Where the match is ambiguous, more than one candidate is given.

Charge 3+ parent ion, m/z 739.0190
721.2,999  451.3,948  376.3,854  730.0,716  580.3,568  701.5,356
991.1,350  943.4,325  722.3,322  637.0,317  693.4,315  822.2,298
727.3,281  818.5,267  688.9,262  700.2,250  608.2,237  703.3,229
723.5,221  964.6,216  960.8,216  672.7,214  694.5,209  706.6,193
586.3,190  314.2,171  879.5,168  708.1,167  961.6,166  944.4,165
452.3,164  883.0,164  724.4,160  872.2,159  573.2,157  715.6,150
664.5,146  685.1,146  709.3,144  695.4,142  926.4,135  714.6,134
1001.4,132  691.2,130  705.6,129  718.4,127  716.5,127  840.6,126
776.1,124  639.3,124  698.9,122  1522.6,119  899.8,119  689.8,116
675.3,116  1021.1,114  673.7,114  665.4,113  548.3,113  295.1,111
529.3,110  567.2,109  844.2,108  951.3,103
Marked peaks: y1+ = 451.3; y2+ = 580.3; y3+ = 693.4; y8++ = 637.0; y9++ = 672.7; y10++ = 708.1; y12++ = 822.2; y13++ = 879.5; b5+ = 573.2; b8+ = 872.2; b9+ = 943.4; b14+ = 1522.6; b15++ = 818.5; b16++ = 883.0; y10-H2O++ = 698.9; y1+ 13C = 452.3; b9+ 13C = 944.4
What it could be:
- NEDVDPMAASAEYELEK[TMTpro] [0.99]
Modified residues: a TMTpro tag on K17
Molecular formula: C88[13C]7H148N20[15N]2O36S
Precursor error: +1.3 ppm
Neutral mass: 2214.035 Da
Order taken from the database: N1-V4, P6-M7, S10-E14

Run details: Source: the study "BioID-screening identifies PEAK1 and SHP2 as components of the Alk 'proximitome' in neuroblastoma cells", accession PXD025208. organism=Homo sapiens. Recorded for this sample: strain: neuroblastoma cell line expressing inducible ALK-BirA*; material: cells; extract: streptavidin pull-down of biotinylated proteins. The protein sample was treated with trypsin for digestion. Note that the data were acquired on Orbitrap Fusion Lumos with CID fragmentation. MS2 resolution: low (0.5 m/z tolerance).